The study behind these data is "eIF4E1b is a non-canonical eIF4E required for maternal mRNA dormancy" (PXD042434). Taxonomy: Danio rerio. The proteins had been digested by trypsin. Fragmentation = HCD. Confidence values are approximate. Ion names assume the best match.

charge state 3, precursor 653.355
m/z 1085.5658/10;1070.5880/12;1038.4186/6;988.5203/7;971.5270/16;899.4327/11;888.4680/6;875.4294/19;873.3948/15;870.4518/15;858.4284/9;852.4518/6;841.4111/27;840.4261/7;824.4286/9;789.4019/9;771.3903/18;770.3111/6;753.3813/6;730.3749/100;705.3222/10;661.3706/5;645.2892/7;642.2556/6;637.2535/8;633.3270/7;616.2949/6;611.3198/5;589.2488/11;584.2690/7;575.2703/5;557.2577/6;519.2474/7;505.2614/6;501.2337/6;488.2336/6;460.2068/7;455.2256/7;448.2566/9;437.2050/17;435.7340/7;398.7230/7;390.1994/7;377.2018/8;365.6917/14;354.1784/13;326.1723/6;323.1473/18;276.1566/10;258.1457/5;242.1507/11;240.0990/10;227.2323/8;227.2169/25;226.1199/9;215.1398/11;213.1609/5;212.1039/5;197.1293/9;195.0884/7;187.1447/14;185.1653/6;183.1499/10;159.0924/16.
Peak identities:
- y2 +EK, 276.1566
- y3 +T, 377.2018
- y4 +Q, 505.2614
- y5 +Q, 633.3270
- y6 +P, 730.3749
- y6(2+), 365.6917
- y7 +Q, 858.4284
- y8 +L, 971.5270
- y9 +V, 1070.5880
- b2 +LT, 215.1398
- b5 +ESG, 488.2336
- b6 +S, 575.2703
- b8 +LT, 789.4019
- b9 +V, 888.4680
- y2-18, 258.1457
- y5-17, 616.2949
- y7-18, 840.4261
- y7-17, 841.4111
- b2-18, 197.1293
- b3-18, 326.1723
- b6-18, 557.2577
- b8-18, 771.3903
- b9-18, 870.4518
- a2, 187.1447
- int(VL-28), 185.1653
- int(VL), 213.1609
- int(QP), 226.1199
- int(LQ), 242.1507
- int(QPQ), 354.1784
- int(PQQT), 455.2256
- int(PQQTE), 584.2690
Leading candidate: LTESGSLTVVLQPQQTEK (0.99)
Modified residues: none
Monoisotopic mass: 1957.0368 Da
Backbone bonds with an ion: 12 of 17
Protein match: Uncharacterized protein (LOC108179134, A0AC58IMU3)
Species: Danio rerio
Measured neutral mass: 1957.043 Da